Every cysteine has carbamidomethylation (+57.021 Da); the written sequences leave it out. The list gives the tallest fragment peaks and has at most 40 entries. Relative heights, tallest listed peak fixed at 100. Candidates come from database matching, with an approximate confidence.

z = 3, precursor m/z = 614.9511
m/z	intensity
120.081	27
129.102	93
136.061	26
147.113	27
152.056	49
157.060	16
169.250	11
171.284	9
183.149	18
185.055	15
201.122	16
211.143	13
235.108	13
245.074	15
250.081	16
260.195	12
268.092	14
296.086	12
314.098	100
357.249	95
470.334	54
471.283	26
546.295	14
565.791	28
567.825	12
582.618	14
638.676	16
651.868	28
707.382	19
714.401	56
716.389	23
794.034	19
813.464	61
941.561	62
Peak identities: 147.113 = y1, 260.195 = y2, 357.249 = y3, 470.334 = y4, 714.401 = y6, 813.464 = y7, 941.561 = y8, 471.283 = y8(2+), 651.868 = y11(2+), 716.389 = y12(2+), 129.102 = y1-H2O, 707.382 = y12-H2O(2+), 185.055 = b2-H3PO4, 314.098 = b3-H3PO4, 183.149 = internal LP-CO, 211.143 = internal LP, 245.074 = internal DE, 120.081 = imm(F)
Best hit: S[Phospho]DEEDFVKVEDLPLK (confidence 99%)
Molecular formula: C78H124N17O32P
Monoisotopic mass: 1841.8336 Da
Matched intensity: 72%
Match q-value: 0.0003
Organism: Homo sapiens
Measured neutral mass: 1841.831 Da
Order taken from the database: S1-E3, D5-V7, E10-D11

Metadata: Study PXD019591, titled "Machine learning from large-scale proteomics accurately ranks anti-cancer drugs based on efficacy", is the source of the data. The sample is from Homo sapiens. Proteolysis: trypsin. The spectra were recorded on Q Exactive Plus.